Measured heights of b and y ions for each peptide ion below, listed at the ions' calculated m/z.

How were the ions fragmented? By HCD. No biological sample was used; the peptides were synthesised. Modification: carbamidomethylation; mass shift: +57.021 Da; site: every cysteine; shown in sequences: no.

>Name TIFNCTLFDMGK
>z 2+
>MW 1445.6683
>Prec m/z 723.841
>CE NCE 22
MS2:
147.113;10 (y1),
204.134;120 (y2),
215.139;510 (b2),
335.175;80 (y3),
362.207;100 (b3),
450.202;130 (y4),
476.250;40 (b4),
486.220;20 (y8 2+),
543.241;30 (y9 2+),
597.270;140 (y5),
616.776;970 (y10 2+),
636.281;50 (b5),
673.318;30 (y11 2+),
710.354;80 (y6),
811.402;170 (y7),
850.413;20 (b7),
971.432;210 (y8),
1085.475;350 (y9),
1112.508;40 (b9),
1232.544;1000 (y10),
1243.549;40 (b10)
$$$$

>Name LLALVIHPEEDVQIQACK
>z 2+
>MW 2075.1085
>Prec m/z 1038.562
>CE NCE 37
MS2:
147.113;130 (y1),
227.175;550 (b2),
298.213;1000 (b3),
307.143;430 (y2),
378.181;290 (y3),
411.297;380 (b4),
506.239;210 (y4),
510.365;370 (b5),
615.840;20 (b11 2+),
619.323;190 (y5),
623.449;70 (b6),
727.341;30 (y12 2+),
747.382;90 (y6),
760.508;170 (b7),
846.450;80 (y7),
961.477;20 (y8),
1090.520;60 (y9),
1219.562;40 (y10),
1230.673;120 (b11),
1316.615;280 (y11),
1329.741;80 (b12),
1453.674;90 (y12),
1457.800;120 (b13),
1570.884;50 (b14)
$$$$

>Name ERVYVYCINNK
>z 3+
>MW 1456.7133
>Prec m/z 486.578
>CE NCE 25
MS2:
147.113;20 (y1),
244.645;20 (y4 2+),
261.156;60 (y2),
274.645;30 (b4 2+),
286.151;10 (b2),
324.179;30 (b5 2+),
324.660;120 (y5 2+),
375.199;240 (y3),
385.219;60 (b3),
405.711;40 (b6 2+),
406.192;220 (y6 2+),
485.726;30 (b7 2+),
488.283;510 (y4),
548.283;550 (b4),
647.351;1000 (b5),
648.313;660 (y5),
810.414;240 (b6),
811.377;310 (y6),
910.445;10 (y7),
970.445;40 (b7)
$$$$

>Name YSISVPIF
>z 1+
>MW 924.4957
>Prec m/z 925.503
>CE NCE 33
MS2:
251.103;410 (b2),
279.170;150 (y2),
364.187;100 (b3),
376.223;1000 (y3),
451.219;100 (b4),
550.287;50 (b5)
$$$$